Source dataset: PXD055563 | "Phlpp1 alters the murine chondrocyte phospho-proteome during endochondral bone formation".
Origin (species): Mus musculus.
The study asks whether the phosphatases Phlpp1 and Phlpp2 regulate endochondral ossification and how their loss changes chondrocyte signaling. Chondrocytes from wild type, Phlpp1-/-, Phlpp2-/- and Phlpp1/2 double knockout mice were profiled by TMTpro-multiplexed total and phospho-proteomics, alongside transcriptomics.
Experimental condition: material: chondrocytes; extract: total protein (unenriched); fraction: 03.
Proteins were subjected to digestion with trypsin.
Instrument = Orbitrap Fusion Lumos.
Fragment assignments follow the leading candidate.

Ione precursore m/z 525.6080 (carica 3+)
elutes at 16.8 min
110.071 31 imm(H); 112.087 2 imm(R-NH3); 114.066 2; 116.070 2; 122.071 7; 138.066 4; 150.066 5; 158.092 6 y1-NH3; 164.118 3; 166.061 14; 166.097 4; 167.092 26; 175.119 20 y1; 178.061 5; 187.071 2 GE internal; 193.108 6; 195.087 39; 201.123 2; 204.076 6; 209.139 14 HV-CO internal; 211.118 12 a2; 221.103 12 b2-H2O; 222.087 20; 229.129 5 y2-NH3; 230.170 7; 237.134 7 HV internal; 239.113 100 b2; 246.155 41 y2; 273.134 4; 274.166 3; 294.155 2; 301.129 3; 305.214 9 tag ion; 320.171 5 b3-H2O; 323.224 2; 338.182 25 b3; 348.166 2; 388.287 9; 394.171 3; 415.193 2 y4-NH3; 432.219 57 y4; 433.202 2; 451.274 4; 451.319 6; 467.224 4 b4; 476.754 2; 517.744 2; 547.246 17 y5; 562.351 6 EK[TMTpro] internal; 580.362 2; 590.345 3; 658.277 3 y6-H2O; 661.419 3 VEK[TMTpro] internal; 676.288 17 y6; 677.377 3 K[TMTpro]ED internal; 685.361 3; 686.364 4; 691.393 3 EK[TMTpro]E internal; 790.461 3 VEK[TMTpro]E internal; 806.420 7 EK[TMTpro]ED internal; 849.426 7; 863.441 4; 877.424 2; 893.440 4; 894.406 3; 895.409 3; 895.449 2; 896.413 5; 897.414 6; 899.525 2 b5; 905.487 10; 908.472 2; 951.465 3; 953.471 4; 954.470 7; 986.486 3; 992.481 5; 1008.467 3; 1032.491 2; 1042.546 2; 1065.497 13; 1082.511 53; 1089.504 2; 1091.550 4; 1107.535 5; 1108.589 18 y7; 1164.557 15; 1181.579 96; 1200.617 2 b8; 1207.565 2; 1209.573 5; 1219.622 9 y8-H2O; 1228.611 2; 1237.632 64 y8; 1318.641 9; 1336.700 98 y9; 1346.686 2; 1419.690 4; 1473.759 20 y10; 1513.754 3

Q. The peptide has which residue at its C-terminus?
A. R = arginine.

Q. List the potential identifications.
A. THVEK[TMTpro]EDGEAR (confidence 99%)

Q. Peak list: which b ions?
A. b2, b3, b4, b5 and b8.

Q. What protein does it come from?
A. SNW domain-containing protein 1 (Snw1, Q9CSN1), residues 340 to 350.

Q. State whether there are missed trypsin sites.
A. Missed cleavages: 1; C-terminal to K5.